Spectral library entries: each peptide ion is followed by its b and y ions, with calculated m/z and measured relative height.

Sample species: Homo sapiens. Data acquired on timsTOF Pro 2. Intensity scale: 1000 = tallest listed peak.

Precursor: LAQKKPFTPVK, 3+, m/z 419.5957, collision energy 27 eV
(343.23,808) y3
(572.35,1000) y10(2+)
(591.35,485) y5
(688.40,444) y6
(813.50,303) b7
(816.50,596) y7
(944.59,444) y8

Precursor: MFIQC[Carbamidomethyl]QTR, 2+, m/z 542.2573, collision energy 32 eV
(279.12,515) b2
(564.26,809) y4
(692.31,603) y5
(805.40,1000) y6
(952.47,471) y7

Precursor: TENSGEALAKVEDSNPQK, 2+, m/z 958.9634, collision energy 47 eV
(372.22,492) y3
(432.17,1000) b4
(486.27,68) y4
(573.30,273) y5
(618.24,326) b6
(688.33,545) y6
(689.27,485) b7
(817.37,258) y7
(873.39,356) b9
(916.44,356) y8
(1001.49,439) b10
(1100.56,712) b11
(1115.57,500) y10
(1228.65,462) y11
(1229.60,288) b12
(1344.63,538) b13
(1428.73,303) y13
(1545.70,280) b15

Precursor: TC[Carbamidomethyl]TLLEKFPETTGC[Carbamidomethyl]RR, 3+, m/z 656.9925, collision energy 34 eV
(262.09,294) b2
(363.13,553) b3
(375.69,559) y6(2+)
(476.22,350) b4
(488.74,472) y8(2+)
(562.27,437) y9(2+)
(589.30,467) b5
(626.32,670) y10(2+)
(660.83,482) b11(2+)
(690.84,1000) y11(2+)
(711.35,371) b12(2+)
(718.34,46) b6
(739.86,665) b13(2+)
(747.38,411) y12(2+)
(750.37,274) y6
(803.92,482) y13(2+)
(854.45,894) y14(2+)
(879.41,300) y7
(934.46,406) y15(2+)
(976.46,244) y8
(993.51,56) b8

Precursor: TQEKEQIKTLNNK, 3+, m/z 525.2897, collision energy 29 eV
(230.11,665) b2
(244.13,335) b4(2+)
(261.16,416) y2
(359.16,550) b3
(359.22,416) y6(2+)
(375.20,670) y3
(479.79,373) y8(2+)
(487.25,306) b4
(488.28,349) y4
(493.27,287) b8(2+)
(543.79,402) b9(2+)
(544.31,349) y9(2+)
(589.33,737) y5
(600.34,201) b10(2+)
(608.36,450) y10(2+)
(616.29,311) b5
(657.36,459) b11(2+)
(672.88,1000) y11(2+)
(714.38,507) b12(2+)
(717.43,583) y6
(736.91,258) y12(2+)
(744.35,794) b6
(830.51,234) y7
(857.44,761) b7
(958.57,249) y8
(1086.58,459) b9
(1087.61,230) y9
(1215.71,158) y10

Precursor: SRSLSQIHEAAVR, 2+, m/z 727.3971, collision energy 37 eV
(331.17,889) b3
(416.26,569) y4
(545.30,722) y5
(659.35,1000) b6
(682.36,681) y6
(795.45,569) y7
(909.49,667) b8
(1038.53,889) b9
(1210.65,875) y11
(1279.68,722) b12

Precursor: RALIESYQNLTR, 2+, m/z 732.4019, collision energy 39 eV
(276.17,825) y2
(341.23,1000) b3
(583.36,605) b5
(631.35,640) y5
(833.45,544) b7
(1010.49,395) y8
(1075.55,562) b9
(1236.66,807) y10
(1307.70,509) y11

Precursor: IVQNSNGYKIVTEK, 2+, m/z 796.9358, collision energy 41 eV
(213.16,681) b2
(341.22,522) b3
(377.20,1000) y3
(476.27,427) y4
(542.29,312) b5
(589.36,355) y5
(656.34,333) b6
(717.45,609) y6
(876.42,449) b8
(880.51,435) y7
(937.54,406) y8
(1004.52,739) b9
(1051.58,572) y9
(1117.60,515) b10
(1138.61,435) y10
(1216.67,203) b11
(1252.65,203) y11
(1380.71,413) y12

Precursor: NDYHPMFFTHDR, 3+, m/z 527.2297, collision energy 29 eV
(393.14,271) b3
(427.20,562) y3
(525.74,785) y8(2+)
(528.25,597) y4
(530.20,139) b4
(594.27,1000) y9(2+)
(675.32,201) y5
(675.81,292) y10(2+)
(733.32,542) y11(2+)
(758.29,285) b6
(822.39,347) y6
(905.36,319) b7
(953.43,368) y7
(1050.48,382) y8
(1052.43,375) b8

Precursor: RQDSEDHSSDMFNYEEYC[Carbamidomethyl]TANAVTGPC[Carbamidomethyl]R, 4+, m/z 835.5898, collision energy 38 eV
(285.17,306) b2
(400.19,612) b3
(432.20,513) y3
(489.22,325) y4
(521.71,431) b9(2+)
(523.76,419) y10(2+)
(579.23,438) b10(2+)
(590.27,788) y5
(644.75,462) b11(2+)
(685.30,1000) y12(2+)
(689.34,663) y6
(718.28,494) b12(2+)
(760.38,488) y7
(775.30,638) b13(2+)
(856.83,369) b14(2+)
(874.42,494) y8
(921.36,337) b15(2+)
(945.46,562) y9
(955.39,206) b8
(985.88,631) b16(2+)
(1046.50,387) y10
(1067.41,825) b17(2+)
(1147.42,438) b18(2+)
(1157.45,56) b10
(1197.95,300) b19(2+)
(1206.54,531) y11
(1233.47,219) b20(2+)
(1326.01,75) b22(2+)
(1435.55,337) b12

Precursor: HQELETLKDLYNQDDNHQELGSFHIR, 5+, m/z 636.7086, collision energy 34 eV
(266.12,347) b2
(288.20,533) y2
(395.17,753) b3
(415.24,507) y7(2+)
(425.26,367) y3
(490.26,520) b8(2+)
(508.25,740) b4
(543.79,740) y9(2+)
(547.78,500) b9(2+)
(572.33,753) y4
(604.32,313) b10(2+)
(612.32,533) y10(2+)
(637.29,380) b5
(659.36,353) y5
(669.34,473) y11(2+)
(685.85,533) b11(2+)
(716.38,387) y6
(738.34,507) b6
(742.87,420) b12(2+)
(784.37,1000) y13(2+)
(829.47,513) y7
(848.40,367) y14(2+)
(851.43,147) b7
(905.42,600) y15(2+)
(958.51,373) y8
(978.95,500) b16(2+)
(986.95,453) y16(2+)
(1043.49,240) y17(2+)
(1086.57,407) y9
(1094.55,440) b9

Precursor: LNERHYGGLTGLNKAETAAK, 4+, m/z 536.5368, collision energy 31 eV
(390.23,365) y4
(435.71,416) b7(2+)
(464.23,306) b8(2+)
(501.78,511) y10(2+)
(513.28,329) b4
(519.28,388) y5
(520.77,301) b9(2+)
(590.31,361) y6
(599.80,1000) b11(2+)
(637.36,269) y13(2+)
(650.34,694) b5
(656.34,548) b12(2+)
(713.37,393) b13(2+)
(718.41,384) y7
(813.40,306) b6
(832.45,406) y8
(877.45,470) b16(2+)
(927.44,329) b8
(1002.56,269) y10
(1040.53,438) b9
(1103.61,420) y11
(1198.60,260) b11
(1311.68,196) b12

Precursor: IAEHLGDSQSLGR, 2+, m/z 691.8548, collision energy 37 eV
(432.26,1000) y4
(451.23,843) b4
(564.31,899) b5
(647.35,719) y6
(736.36,596) b7
(762.37,584) y7
(819.40,674) y8
(932.48,584) y9
(1069.54,506) y10
(1198.58,405) y11

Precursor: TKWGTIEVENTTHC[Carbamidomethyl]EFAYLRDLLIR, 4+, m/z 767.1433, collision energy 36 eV
(230.15,586) b2
(416.23,469) b3
(514.37,438) y4
(574.30,297) b5
(630.32,742) b11(2+)
(640.38,594) y10(2+)
(687.38,281) b6
(749.37,578) b13(2+)
(784.92,883) y12(2+)
(816.43,422) b7
(853.45,648) y13(2+)
(903.97,359) y14(2+)
(967.44,266) b16(2+)
(1044.54,648) b9
(1076.04,516) y17(2+)
(1125.57,602) y18(2+)
(1190.09,1000) y19(2+)
(1246.63,359) y20(2+)